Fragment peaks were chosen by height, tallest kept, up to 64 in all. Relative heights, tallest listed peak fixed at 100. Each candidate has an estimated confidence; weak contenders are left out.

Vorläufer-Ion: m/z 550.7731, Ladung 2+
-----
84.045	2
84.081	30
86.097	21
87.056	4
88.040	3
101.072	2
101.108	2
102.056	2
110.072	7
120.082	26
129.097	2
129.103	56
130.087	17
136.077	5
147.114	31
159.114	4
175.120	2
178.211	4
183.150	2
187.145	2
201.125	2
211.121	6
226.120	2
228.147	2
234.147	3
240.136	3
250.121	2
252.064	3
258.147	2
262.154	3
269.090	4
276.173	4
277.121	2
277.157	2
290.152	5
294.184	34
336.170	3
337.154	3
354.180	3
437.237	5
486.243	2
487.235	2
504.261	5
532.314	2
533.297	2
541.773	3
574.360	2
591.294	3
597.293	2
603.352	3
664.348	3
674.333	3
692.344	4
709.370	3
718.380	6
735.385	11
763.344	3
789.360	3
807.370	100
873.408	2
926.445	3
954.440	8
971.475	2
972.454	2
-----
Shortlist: unidentified

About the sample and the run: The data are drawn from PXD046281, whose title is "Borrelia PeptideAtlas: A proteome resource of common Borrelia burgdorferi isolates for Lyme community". Sample: Borreliella burgdorferi. Sample conditions: run type: fraction series; strain: B31-5A4; extract: total proteome, high pH reversed-phase fractionation; fraction: fraction 1.